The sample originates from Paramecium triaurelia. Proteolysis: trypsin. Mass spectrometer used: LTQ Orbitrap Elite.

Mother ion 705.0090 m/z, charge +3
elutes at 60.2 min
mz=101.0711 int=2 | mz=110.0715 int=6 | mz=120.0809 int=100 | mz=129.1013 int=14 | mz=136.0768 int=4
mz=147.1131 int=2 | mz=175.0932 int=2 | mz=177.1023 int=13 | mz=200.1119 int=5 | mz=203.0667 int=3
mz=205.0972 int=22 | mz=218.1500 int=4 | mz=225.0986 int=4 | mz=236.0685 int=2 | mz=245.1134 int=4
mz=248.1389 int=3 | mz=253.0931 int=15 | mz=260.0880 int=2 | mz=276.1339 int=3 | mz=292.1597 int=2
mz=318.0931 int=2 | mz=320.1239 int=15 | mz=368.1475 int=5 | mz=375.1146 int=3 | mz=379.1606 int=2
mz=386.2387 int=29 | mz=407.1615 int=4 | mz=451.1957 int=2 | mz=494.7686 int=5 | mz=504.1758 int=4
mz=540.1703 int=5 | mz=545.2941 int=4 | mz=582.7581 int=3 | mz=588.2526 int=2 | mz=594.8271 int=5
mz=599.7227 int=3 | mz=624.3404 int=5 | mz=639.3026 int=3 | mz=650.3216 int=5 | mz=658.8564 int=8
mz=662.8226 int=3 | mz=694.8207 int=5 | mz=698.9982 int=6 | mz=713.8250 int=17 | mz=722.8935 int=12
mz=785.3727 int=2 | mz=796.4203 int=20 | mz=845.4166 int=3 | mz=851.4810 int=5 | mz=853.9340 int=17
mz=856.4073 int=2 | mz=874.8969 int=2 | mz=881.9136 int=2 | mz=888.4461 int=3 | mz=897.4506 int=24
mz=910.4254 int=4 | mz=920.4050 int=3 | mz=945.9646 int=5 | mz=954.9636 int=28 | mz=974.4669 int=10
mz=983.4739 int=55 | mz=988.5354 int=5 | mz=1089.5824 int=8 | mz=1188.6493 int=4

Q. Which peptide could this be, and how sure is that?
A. FGDSDFQQVTHQVTHPAAK (99%)

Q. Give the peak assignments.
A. F immonium = 120.0809 | y18(2+) = 983.4739 | y4 = 386.2387 | y17(2+) = 954.9636 | y16(2+) = 897.4506 | b2 = 205.0972 | y14(2+) = 796.4203 | y15(2+) = 853.9340 | b3 = 320.1239 | y1-H2O = 129.1013 | a2 = 177.1023 | y13(2+) = 722.8935 | y18-H2O(2+) = 974.4669 | y12(2+) = 658.8564 | y10 = 1089.5824 | H immonium = 110.0715 | precursor-H2O(3+) = 698.9982 | y9 = 988.5354 | y11(2+) = 594.8271 | y6 = 624.3404 | y17-H2O(2+) = 945.9646 | y8 = 851.4810 | y9(2+) = 494.7686 | y10(2+) = 545.2941 | b5-H2O = 504.1758 | y2 = 218.1500 | y11 = 1188.6493 | y16-H2O(2+) = 888.4461 | y15-NH3(2+) = 845.4166 | int DS = 203.0667 | int FQ-CO = 248.1389 | int FQ = 276.1339 | int GDSD = 375.1146 | int DSD = 318.0931 | Q immonium = 101.0711 | y1 = 147.1131 | int GDS = 260.0880

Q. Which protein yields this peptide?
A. Uncharacterized protein (POCTA_138.1.T0090058, A0A8S1SCR8, Paramecium octaurelia), residues 2133 to 2151.

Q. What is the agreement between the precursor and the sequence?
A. That is an error of +1.3 ppm, since the calculated m/z is 705.0081.

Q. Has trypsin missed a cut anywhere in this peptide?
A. None were missed.